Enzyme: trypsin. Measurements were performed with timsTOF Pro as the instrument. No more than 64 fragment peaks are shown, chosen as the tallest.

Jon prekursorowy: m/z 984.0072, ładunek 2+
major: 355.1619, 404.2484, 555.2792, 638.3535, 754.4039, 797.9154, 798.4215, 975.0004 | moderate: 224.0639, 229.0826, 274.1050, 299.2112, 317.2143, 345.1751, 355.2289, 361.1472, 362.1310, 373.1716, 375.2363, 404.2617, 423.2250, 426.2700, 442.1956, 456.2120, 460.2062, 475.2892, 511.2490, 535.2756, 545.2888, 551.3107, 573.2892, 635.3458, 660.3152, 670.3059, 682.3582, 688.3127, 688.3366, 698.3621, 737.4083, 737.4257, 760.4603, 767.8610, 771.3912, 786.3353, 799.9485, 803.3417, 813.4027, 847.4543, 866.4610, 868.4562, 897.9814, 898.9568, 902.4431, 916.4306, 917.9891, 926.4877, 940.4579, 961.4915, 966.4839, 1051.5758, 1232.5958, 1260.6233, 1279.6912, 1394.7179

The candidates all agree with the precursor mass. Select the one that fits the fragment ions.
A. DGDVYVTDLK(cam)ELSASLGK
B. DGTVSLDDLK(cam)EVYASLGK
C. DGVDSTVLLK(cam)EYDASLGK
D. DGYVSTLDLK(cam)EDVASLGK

B
Matches among the b and y ions: 5 for A, 21 for B, 5 for C and 5 for D.

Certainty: 0.90
Peak identities: 317.2143 y3, 404.2484 y4, 475.2892 y5, 638.3535 y6, 737.4257 y7, 866.4610 y8, 1051.5758 y9, 1279.6912 y11, 1394.7179 y12, 754.4039 y13(2+), 797.9154 y14(2+), 847.4543 y15(2+), 897.9814 y16(2+), 926.4877 y17(2+), 274.1050 b3, 373.1716 b4, 460.2062 b5, 573.2892 b6, 688.3127 b7, 803.3417 b8, 916.4306 b9, 917.9891 y17-17(2+), 355.1619 b4-18, 442.1956 b5-18, 555.2792 b6-18, 670.3059 b7-18, 902.4431 b17-17(2+), 345.1751 a4, 660.3152 a7, 975.0004 precursor-18(2+), 798.4215 y14(2+) M+1